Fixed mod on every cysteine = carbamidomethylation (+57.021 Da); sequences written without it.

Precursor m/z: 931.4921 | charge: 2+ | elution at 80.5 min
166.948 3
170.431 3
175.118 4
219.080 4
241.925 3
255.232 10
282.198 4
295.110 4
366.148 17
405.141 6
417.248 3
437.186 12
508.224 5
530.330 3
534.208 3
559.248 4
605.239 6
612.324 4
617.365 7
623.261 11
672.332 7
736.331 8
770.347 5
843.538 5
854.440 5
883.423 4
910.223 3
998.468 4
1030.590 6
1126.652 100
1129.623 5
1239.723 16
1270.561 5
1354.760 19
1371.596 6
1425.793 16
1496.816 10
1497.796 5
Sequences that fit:
- AFM[+15.9949]AADLPGELISLLER, probability 99%
Formula: C83H136N20O26S | Theoretical neutral mass: 1860.9655 Da | Explained intensity: 77% | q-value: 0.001 | Protein match: Clathrin heavy chain (CAUS1442_LOCUS6088, A0A7R9WU44) | Taxon: Craspedostauros australis | Precursor neutral mass: 1860.970 Da
Identified fragments:
175.12,y1 +R
417.25,y3 +LE
530.33,y4 +L
617.37,y5 +S
843.54,y7 +LI
1126.65,y10 +PGE
1239.72,y11 +L
1354.76,y12 +D
1425.79,y13 +A
1496.82,y14 +A
366.15,b3 +AFM[+15.9949]
437.19,b4 +A
508.22,b5 +A
623.26,b6 +D
736.33,b7 +L
559.25,b6-CH4SO
605.24,b6-H2O
672.33,b7-CH4SO
219.08,int M[+15.9949]A
295.11,int FM[+15.9949]
405.14,int M[+15.9949]AAD

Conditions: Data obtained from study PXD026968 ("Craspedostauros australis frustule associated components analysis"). This one is from Craspedostauros australis. Proteomic characterization of frustule associated components (FACs) from the fouling diatom Craspedostauros australis, to identify the polypeptide (caFAP1) that forms the cell wall coating. Anion-exchange purified FACs were analysed as gel bands, and the whole urea/DTT cell wall extract was analysed in gel pieces. Sample details: material: frustule (cell wall) extract. Proteins were cut into peptides with trypsin. Source instrument: Q Exactive HF.